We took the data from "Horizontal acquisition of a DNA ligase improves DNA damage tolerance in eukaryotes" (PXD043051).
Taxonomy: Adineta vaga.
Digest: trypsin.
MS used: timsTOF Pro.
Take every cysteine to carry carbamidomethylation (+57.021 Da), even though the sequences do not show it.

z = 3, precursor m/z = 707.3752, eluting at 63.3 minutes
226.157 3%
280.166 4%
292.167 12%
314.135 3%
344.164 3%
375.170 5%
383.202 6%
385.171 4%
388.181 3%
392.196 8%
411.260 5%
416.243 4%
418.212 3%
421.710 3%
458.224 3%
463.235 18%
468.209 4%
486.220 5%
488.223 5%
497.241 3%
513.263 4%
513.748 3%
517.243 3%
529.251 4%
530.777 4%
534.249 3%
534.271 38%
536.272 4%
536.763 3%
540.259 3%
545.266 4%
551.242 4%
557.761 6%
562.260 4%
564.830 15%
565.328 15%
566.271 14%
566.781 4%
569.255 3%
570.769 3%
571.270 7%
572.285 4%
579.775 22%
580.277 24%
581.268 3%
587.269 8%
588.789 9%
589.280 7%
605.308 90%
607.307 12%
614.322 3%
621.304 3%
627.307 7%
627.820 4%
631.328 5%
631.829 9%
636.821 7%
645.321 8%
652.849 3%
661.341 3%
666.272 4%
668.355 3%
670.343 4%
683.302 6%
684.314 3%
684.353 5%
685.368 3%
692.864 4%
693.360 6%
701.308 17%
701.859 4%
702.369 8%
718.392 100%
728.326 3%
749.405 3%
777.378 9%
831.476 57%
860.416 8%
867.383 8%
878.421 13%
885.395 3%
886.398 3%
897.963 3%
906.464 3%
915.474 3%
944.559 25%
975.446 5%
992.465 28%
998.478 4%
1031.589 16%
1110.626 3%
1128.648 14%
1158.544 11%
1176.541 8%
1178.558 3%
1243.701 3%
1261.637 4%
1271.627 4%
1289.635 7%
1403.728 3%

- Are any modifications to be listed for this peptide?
  No, nothing to report.

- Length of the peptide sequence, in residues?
  The peptide has 20 residues.

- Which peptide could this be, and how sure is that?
  YKPTDATTNPSLILAAANMK [very strong, 99%]

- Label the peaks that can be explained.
  392.20 y3, 463.24 y4, 534.27 y5, 605.31 y6, 718.39 y7, 831.48 y8, 416.24 y8++, 944.56 y9, 1031.59 y10, 1128.65 y11, 564.83 y11++, 292.17 b2, 777.38 b7, 878.42 b8, 992.47 b9, 545.27 b10++, 1176.54 b11, 588.79 b11++, 1289.64 b12, 645.32 b12++, 701.86 b13++, 375.17 y3-NH3, 517.24 y5-NH3, 1110.63 y11-H2O, 906.46 y18-NH3++, 860.42 b8-H2O, 975.45 b9-NH3, 488.22 b9-NH3++, 1158.54 b11-H2O, 579.78 b11-H2O++, 580.28 b11-NH3++, 1271.63 b12-H2O, 692.86 b13-H2O++, 693.36 b13-NH3++, 749.41 b14-H2O++, 1261.64 a12, 226.16 int. KP, 314.14 int. PTD, 385.17 int. PTDA, 388.18 int. ATTN, 411.26 int. PSLI, 486.22 int. PTDAT, 587.27 int. PTDATT, 565.33 y11++ 13C

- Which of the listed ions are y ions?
  y3, y4, y5, y6, y7, y8, y9, y10 and y11.

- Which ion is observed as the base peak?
  The peak at m/z 718.392 belongs to y7, i.e. the last 7 residues (LAAANMK), charge 1+.

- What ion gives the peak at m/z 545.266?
  The m/z 545.266 peak is b10++, meaning the first 10 residues (YKPTDATTNP), charge 2+.